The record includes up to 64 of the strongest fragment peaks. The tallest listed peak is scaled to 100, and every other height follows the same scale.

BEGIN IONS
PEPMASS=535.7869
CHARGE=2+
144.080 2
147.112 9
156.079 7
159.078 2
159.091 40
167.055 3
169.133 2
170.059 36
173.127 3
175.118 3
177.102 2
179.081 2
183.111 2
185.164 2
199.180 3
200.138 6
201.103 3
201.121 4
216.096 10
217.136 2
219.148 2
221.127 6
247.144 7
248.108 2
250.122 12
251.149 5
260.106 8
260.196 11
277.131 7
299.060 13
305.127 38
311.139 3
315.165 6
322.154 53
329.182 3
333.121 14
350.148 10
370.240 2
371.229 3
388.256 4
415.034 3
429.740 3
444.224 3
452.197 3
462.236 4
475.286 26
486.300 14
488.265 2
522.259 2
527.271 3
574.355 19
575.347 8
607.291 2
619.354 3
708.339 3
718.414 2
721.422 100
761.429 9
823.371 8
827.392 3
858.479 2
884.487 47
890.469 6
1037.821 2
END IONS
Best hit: WYFVSQLK, confident
Precursor mass error: -0.4 ppm
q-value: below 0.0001
Neutral mass: 1069.559 Da
Matched peaks: y6 at 721.422; a2 at 322.154; y7 at 884.487; immonium W at 159.091; y4 at 475.286; y5 at 574.355; y2 at 260.196; SQ internal at 216.096; b2 at 350.148; y1 at 147.112; FV internal at 247.144; VSQ internal at 315.165; FVSQ internal at 462.236; y3 at 388.256; y3-NH3 at 371.229; SQL internal at 329.182; YF internal at 311.139; precursor-NH3^2+ at 527.271; FV-CO internal at 219.148

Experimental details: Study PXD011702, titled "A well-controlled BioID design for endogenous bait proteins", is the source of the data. The origin of the sample is Homo sapiens. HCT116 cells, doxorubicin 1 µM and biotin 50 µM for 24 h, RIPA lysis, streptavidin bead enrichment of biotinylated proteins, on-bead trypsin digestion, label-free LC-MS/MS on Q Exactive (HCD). Conditions of this sample: strain: HCT116; material: cells; treatment: doxorubicin and biotin; dose: doxorubicin 1 µM; biotin 50 µM; time: 24 h; medium: McCoy's 5A with dialyzed FBS; extract: streptavidin enrichment of biotinylated proteins. Proteolytic enzyme: trypsin. Acquisition instrument: Q Exactive. Peaks come from MaxQuant's processed lists, in which most multiply charged fragments are given as 1+.